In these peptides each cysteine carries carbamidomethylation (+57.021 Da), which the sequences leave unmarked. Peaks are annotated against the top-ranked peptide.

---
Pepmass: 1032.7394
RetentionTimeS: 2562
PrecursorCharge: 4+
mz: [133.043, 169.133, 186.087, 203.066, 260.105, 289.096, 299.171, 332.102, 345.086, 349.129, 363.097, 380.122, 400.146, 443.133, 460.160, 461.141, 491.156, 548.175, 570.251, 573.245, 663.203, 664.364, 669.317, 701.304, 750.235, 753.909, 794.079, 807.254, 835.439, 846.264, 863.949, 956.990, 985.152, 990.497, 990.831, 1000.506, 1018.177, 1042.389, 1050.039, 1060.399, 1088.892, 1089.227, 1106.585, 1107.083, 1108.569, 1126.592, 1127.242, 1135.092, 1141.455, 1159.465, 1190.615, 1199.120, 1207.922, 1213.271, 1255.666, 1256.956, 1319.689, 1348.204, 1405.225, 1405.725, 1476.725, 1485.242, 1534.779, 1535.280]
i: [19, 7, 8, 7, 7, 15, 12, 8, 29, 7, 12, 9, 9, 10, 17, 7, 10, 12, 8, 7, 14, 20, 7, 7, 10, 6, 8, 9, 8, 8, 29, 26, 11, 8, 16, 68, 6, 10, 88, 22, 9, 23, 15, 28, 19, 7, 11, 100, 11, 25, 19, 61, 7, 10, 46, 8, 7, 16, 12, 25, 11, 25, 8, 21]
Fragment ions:
133.043 → Imm-C(cam)
186.087 → QG internal
203.066 → b2
260.105 → VC internal
289.096 → CQ internal
299.171 → GQL internal
332.102 → CNG internal
345.086 → b3-H2O
363.097 → b3
460.160 → CNGQ internal
491.156 → b4
548.175 → b5
663.203 → b6
664.364 → y6
750.235 → b7
753.909 → y13²⁺
807.254 → b8
835.439 → y14²⁺
846.264 → b9-H2O
863.949 → y15²⁺
956.990 → y16²⁺
990.497 → y26³⁺
990.831 → y26³⁺ isotope
1000.506 → y17²⁺
1042.389 → b11-H2O
1050.039 → y18²⁺
1060.399 → b11
1088.892 → y29³⁺
1089.227 → y29³⁺ isotope
1106.585 → y19²⁺
1107.083 → y19²⁺ isotope
1135.092 → y20²⁺
1141.455 → b12-H2O
1159.465 → b12
1190.615 → y21-NH3²⁺
1199.120 → y21²⁺
1213.271 → y34³⁺
1255.666 → y22²⁺
1319.689 → y23²⁺
1348.204 → y24²⁺
1405.225 → y25²⁺
1405.725 → y25²⁺ isotope
1476.725 → y26-NH3²⁺
1485.242 → y26²⁺
1534.779 → y27²⁺
1535.280 → y27²⁺ isotope
Putative peptide: DSCQGDSGGPVVCNGQLQGIVSWGYGCAQK[+28.0313]NK[+28.0313]PGVYTK
Confidence: 0.85
Not ruled out: none in contention
Modified residues: dimethylation on K30 and dimethylation on K32
Molecular formula: C176H275N51O58S3
Monoisotopic mass: 4126.9299 Da
Measured neutral mass: 4126.928 Da
Residues whose order the peaks leave open: D1-S2, P10-V11, G26-K32, P33-K38

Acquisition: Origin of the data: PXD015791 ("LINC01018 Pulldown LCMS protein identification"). The sample derives from Homo sapiens. The study asks which proteins bind the human liver-enriched lncRNA LINC01018, which regulates fatty acid oxidation genes in humanized mouse livers. Biotin-labelled LINC01018 was used to pull down proteins from humanized mouse liver lysate, compared with a no-RNA bead control; one run per condition. Biotinylated in vitro transcribed RNA on monomeric avidin beads incubated with humanized liver lysate, biotin elution, reduction, alkylation, trypsin digestion, ZipTip desalting; nanoLC C18 50 cm, DDA HCD on Orbitrap Fusion Lumos. Sample details: strain: humanized TK-NOG mouse; material: liver tissue lysate; treatment: no RNA control pull-down; extract: biotin-RNA pull-down eluate. Peptides were generated by digestion with trypsin. The fragmentation method was HCD, and the measurements were made on Orbitrap Fusion Lumos.